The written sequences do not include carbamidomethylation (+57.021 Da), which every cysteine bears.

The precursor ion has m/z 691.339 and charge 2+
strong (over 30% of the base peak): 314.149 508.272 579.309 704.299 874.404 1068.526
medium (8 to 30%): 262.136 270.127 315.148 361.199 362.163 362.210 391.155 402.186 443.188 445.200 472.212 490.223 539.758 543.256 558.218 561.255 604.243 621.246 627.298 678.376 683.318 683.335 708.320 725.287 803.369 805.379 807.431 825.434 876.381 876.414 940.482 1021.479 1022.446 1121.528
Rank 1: T[Dehydrated]VMENFVAFVDK
Posterior probability: 80%
Other candidates: nothing close
Fragment ions: 262.136 (y2) | 361.199 (y3) | 508.272 (y4) | 579.309 (y5) | 678.376 (y6) | 825.434 (y7) | 1068.526 (y9) | 314.149 (b3) | 443.188 (b4) | 704.299 (b6) | 803.369 (b7) | 874.404 (b8) | 1021.479 (b9) | 807.431 (y7-H2O) | 391.155 (int. ENF) | 490.223 (int. ENFV)

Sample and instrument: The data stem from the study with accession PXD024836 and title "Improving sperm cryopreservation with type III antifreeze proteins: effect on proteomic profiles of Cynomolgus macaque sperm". Sample details: organism: Macaca fascicularis; material: sperm. Enzyme used for proteolysis: trypsin. Data were collected on timsTOF Pro.